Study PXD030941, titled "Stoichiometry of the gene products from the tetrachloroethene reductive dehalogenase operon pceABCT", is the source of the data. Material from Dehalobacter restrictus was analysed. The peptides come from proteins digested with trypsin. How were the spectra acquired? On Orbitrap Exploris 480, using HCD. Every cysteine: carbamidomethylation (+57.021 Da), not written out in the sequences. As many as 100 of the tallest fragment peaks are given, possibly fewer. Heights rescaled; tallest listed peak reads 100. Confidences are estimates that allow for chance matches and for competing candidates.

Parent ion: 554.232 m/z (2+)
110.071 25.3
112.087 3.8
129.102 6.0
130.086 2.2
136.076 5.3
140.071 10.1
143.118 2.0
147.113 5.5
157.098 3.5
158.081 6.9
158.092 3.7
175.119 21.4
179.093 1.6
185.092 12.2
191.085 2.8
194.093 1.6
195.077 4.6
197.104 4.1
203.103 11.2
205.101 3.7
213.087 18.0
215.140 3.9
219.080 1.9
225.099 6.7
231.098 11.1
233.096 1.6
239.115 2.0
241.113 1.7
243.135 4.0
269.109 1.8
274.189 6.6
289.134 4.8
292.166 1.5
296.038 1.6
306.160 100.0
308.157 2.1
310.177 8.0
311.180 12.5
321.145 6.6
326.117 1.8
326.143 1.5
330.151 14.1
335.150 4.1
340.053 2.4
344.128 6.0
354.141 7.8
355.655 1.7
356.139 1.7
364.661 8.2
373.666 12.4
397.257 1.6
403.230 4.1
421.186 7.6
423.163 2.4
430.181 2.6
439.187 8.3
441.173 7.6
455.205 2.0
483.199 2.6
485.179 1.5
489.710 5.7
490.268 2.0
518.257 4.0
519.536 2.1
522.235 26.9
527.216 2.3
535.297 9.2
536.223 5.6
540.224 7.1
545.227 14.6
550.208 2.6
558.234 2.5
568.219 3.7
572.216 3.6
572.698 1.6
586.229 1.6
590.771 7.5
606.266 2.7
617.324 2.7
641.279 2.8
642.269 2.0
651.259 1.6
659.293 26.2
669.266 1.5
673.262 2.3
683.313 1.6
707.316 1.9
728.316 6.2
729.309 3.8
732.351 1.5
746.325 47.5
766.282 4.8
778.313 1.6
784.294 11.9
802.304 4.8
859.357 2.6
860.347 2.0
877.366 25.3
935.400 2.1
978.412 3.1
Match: ETMSHTDMR - 99%
Mods: none | Formula: C42H70N14O17S2 | Calculated mass: 1106.4485 Da | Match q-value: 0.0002
Fragment annotation:
110.071	immonium H
112.087	immonium R-NH3
158.092	y1-NH3
175.119	y1
191.085	int(MS-CO)
197.104	int(SH-CO)
203.103	a2
205.101	int(TM-CO)
213.087	b2-H2O
219.080	int(MS)
225.099	int(SH)
231.098	b2
233.096	int(TM)
239.115	int(HT)
289.134	y2-NH3
306.160	y2
321.145	y5-H2O^2
326.143	int(SHT)
330.151	y5^2
344.128	b3-H2O
354.141	int(HTD)
356.139	int(MSH)
364.661	y6-H2O^2
373.666	y6^2
421.186	y3
430.181	y7-H2O^2
439.187	y7^2
441.173	int(SHTD)
485.179	int(HTDM)
489.710	y8^2
522.235	y4
545.227	parent-H2O^2
558.234	a5
568.219	b5-H2O
586.229	b5
641.279	y5-H2O
642.269	y5-NH3
659.293	y5
669.266	b6-H2O
728.316	y6-H2O
746.325	y6
784.294	b7-H2O
802.304	b7
859.357	y7-H2O
860.347	y7-NH3
877.366	y7
978.412	y8